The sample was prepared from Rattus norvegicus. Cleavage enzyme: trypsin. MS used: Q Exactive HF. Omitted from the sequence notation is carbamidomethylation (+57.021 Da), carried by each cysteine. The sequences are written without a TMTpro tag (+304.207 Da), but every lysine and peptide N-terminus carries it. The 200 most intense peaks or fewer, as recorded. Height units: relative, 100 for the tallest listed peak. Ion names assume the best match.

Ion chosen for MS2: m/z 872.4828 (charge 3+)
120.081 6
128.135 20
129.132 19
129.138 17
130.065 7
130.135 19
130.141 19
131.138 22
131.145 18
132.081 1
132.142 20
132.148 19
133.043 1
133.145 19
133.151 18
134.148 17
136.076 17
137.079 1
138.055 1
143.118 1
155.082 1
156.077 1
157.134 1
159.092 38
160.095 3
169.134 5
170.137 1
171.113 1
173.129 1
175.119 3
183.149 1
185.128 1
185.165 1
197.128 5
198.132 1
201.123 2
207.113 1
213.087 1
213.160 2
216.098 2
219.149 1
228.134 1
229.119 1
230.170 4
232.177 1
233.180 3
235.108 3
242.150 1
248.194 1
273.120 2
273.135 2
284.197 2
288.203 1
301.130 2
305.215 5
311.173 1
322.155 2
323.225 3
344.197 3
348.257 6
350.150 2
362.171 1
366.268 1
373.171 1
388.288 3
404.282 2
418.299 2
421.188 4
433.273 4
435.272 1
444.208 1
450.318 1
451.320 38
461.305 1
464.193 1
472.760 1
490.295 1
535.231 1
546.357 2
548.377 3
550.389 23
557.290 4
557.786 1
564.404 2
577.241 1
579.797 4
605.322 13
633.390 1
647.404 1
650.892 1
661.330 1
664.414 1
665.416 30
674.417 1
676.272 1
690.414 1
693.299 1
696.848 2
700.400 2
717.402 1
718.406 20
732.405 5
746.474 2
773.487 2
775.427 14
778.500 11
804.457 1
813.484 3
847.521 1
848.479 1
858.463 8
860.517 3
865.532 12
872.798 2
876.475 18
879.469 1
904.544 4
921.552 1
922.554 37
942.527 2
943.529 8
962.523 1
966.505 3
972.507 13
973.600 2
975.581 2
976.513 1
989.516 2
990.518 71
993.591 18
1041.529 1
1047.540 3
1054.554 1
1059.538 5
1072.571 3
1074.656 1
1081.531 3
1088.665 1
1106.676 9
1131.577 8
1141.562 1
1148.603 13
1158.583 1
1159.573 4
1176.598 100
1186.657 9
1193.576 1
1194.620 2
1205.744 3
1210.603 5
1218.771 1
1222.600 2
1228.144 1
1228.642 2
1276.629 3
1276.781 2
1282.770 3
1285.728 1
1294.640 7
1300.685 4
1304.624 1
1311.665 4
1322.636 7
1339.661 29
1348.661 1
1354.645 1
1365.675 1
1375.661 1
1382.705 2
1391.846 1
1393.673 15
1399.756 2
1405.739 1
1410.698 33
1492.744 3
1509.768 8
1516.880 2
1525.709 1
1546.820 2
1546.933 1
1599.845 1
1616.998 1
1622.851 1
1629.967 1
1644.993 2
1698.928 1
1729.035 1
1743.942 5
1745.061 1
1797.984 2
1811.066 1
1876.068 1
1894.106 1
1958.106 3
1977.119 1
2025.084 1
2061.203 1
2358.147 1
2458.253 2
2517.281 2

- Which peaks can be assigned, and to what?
  y1 +K at 451.32, y2 +V at 550.39, y3 +D at 665.42, y4 +L at 778.50, y5 +S at 865.53, y6 +G at 922.55, y7 +A at 993.59, y8 +L at 1106.68, y9 +V at 1205.74, y10 +A at 1276.78, b1 +Q at 433.27, b2 +G at 490.30, b3 +D at 605.32, b4 +I at 718.41, b5 +G at 775.43, b6 +T at 876.48, b7 +N at 990.52, b8 +W at 1176.60, b9 +Y at 1339.66, b10 +A at 1410.70, b11 +V at 1509.77, b12 +L at 1622.85, y3-18 at 647.40, y5-18 at 847.52, y6-18 at 904.54, y7-18 at 975.58, y8-18 at 1088.67, y12-18^2 at 804.46, b4-18 at 700.40, b6-18 at 858.46, b7-18 at 972.51, b8-18 at 1158.58, b8-17 at 1159.57, b9-17 at 1322.64, b10-17 at 1393.67, b11-17 at 1492.74, a4 at 690.41, a6 at 848.48, a7 at 962.52, a8 at 1148.60, a9 at 1311.67, a10 at 1382.71, internal IG-28 at 143.12, internal LA-28 at 157.13, internal IG at 171.11, internal SL-28 at 173.13, internal LA at 185.13, internal VL-28 at 185.17, internal SL at 201.12, internal YA-28 at 207.11, internal VL at 213.16, internal TN at 216.10, internal DI at 229.12, internal YA at 235.11, internal LAG at 242.15, internal GTN at 273.12, internal NW-28 at 273.14, internal AVL at 284.20, internal NW at 301.13, internal WY-28 at 322.16, internal WY at 350.15, internal GSLD at 373.17, internal WYA at 421.19, internal NWY at 464.19, internal NWYA at 535.23, Y immonium at 136.08, W immonium at 159.09, cleaved tag at 305.22, reporter ion at 128.14, reporter ion at 129.13, reporter ion at 129.14, reporter ion at 130.14, reporter ion at 130.14, reporter ion at 131.14, reporter ion at 131.15, reporter ion at 132.14, reporter ion at 132.15, reporter ion at 133.15, reporter ion at 133.15, reporter ion at 134.15, Y immonium M+1 at 137.08, W immonium M+1 at 160.10

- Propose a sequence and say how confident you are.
  QGDIGTNWYAVLAGSLDVK
Probability correct: 99%

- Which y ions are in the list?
  y1, y2, y3, y4, y5, y6, y7, y8, y9 and y10.